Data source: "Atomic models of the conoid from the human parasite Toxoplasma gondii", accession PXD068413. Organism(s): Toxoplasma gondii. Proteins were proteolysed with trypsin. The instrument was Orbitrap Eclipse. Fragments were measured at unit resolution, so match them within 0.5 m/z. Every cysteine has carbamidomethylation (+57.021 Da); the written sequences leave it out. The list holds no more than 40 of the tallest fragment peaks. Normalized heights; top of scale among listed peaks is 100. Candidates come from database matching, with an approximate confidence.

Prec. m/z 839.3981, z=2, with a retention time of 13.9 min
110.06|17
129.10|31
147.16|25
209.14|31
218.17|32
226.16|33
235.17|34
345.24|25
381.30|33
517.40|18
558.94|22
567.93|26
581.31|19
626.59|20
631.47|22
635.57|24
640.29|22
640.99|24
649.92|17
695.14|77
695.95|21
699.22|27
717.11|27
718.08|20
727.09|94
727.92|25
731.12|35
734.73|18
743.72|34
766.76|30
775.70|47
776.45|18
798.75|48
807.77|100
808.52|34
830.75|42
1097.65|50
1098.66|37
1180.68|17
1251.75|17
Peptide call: KPHAM[+15.9949]PHTMSYYAK
Posterior probability: 0.99
Elemental formula: C75H112N20O20S2 | Theoretical neutral mass: 1676.7803 Da | Mass error: +0.8 ppm | Intensity explained: 46% | Bonds covered: 8 of 13 | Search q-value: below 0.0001 | Taxon: Toxoplasma gondii | Observed mass: 1676.782 Da
Labelled peaks:
ion	m/z
immonium H	110.06
y1-H2O	129.10
y1	147.16
b2-NH3	209.14
y2	218.17
b2	226.16
b3-H2O	345.24
y3	381.30
b10++	567.93
b5	581.31
y5	631.47
y12++	727.09
b12++	731.12
y13++	775.70
precursor-H2O++	830.75
y9	1097.65
y9 isotope	1098.66